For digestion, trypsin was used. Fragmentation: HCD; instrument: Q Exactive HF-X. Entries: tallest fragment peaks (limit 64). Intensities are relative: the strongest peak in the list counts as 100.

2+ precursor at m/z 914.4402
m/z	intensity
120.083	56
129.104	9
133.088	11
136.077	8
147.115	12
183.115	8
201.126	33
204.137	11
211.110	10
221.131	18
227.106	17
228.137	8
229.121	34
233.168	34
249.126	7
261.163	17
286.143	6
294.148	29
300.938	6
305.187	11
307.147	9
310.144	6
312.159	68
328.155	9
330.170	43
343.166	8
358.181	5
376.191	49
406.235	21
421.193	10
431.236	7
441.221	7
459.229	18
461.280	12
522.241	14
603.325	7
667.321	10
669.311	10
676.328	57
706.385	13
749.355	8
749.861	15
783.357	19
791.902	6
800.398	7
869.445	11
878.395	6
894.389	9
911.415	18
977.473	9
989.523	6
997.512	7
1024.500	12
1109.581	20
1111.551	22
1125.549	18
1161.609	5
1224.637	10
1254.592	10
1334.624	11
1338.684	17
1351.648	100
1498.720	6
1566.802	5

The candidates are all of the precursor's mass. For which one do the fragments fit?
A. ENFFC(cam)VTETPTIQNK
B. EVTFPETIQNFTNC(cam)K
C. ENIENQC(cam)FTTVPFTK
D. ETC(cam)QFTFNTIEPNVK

B, EVTFPETIQNFTNC(cam)K. Series b and y, matched ions: 1 for A, 16 for B, 1 for C and 1 for D.

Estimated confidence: 0.90
Fragment assignments:
147.115 y1
307.147 y2
421.193 y3
522.241 y4
669.311 y5
783.357 y6
911.415 y7
1024.500 y8
1125.549 y9
1254.592 y10
1351.648 y11
676.328 y11(2+)
1498.720 y12
749.861 y12(2+)
229.121 b2
330.170 b3
129.104 y1-H2O
894.389 y7-NH3
1334.624 y11-NH3
667.321 y11-H2O(2+)
211.110 b2-H2O
312.159 b3-H2O
459.229 b4-H2O
201.126 a2
221.131 internal TF-CO
227.106 internal PE
249.126 internal TF
310.144 internal PET-H2O
328.155 internal PET
120.083 immonium F
Another precursor seems to contribute: FIDINLNQYSNVTTGK (2+), giving y2 204.137, b2 261.163, y3 305.187, b3 376.191, y4 406.235, b5 603.325, y7 706.385, y8 869.445, y9 997.512, y10 1111.551, y11 1224.637, y12 1338.684, y14 1566.802